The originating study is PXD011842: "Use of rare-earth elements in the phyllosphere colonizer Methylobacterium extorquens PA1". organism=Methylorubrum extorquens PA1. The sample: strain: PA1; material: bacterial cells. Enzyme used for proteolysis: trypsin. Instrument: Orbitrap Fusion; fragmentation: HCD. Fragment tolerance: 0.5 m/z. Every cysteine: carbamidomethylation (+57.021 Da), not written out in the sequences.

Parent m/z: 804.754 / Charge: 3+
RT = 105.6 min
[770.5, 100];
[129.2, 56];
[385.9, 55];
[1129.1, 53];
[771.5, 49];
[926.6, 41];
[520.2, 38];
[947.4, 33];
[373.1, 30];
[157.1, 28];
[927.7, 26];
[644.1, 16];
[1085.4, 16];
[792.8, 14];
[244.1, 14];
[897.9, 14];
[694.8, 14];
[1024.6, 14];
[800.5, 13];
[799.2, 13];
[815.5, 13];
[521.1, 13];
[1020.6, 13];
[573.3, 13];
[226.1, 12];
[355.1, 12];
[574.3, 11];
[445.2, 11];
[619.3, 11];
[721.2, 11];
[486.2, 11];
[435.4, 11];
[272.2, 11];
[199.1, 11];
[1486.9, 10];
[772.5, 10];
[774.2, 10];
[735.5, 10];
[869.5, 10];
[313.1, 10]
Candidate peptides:
1. [Carbamyl]-ISEFVFQHLNDIGVPTHFIR 0.40
Annotated peaks: y6 770.5, a1 129.2, y10^3 or y6^2 385.9, y6 13C 771.5, y8 926.6, b4 520.2, y16^2 947.4, b3 373.1, b1 157.1, y8 13C 927.7, y18^2 1085.4, b2 244.1, y15^2 897.9, prec-H2O^3 799.2, b4 13C 521.1, y17^2 1020.6, b2-H2O 226.1, b3-H2O 355.1, b5 619.3, y3 or y7^2 435.4, b12 1486.9, y7 869.5